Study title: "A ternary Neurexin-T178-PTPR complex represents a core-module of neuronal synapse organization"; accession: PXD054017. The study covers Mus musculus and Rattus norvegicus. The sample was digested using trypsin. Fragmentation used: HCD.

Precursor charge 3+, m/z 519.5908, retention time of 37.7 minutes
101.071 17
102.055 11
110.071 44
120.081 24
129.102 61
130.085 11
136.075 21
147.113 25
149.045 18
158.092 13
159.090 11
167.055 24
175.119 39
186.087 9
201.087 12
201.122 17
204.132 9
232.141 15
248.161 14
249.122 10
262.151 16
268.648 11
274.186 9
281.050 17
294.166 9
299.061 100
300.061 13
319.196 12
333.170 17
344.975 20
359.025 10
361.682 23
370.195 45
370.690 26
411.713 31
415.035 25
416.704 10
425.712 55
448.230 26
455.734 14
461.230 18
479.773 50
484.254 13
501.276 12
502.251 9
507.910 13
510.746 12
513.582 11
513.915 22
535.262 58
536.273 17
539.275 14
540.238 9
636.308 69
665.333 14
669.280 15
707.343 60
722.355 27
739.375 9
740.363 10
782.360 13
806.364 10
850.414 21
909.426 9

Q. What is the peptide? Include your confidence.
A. HRLEEGQATSWSR, high

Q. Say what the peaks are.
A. y(1)+ at 175.119, y(2)+ at 262.151, y(3)+ at 448.230, y(4)+ at 535.262, y(5)+ at 636.308, y(6)+ at 707.343, b(2)+ at 294.166, b(3)++ at 204.132, b(4)++ at 268.648, b(5)+ at 665.333, b(5)++ at 333.170, b(6)+ at 722.355, b(6)++ at 361.682, b(7)+ at 850.414, b(7)++ at 425.712, b(8)++ at 461.230, y(1)-NH3+ at 158.092, b(7)-H2O++ at 416.704, precursor-H2O+++ at 513.582, precursor-NH3+++ at 513.915, int. GQ at 186.087, imm Q at 101.071, imm E at 102.055, imm H at 110.071, imm W at 159.090, y(4)+ iso1 at 536.273

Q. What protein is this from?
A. Diacylglycerol lipase-alpha (Dagla, Q6WQJ1, Mus musculus), residues 184 to 196; number of other genes with the same peptide: 2.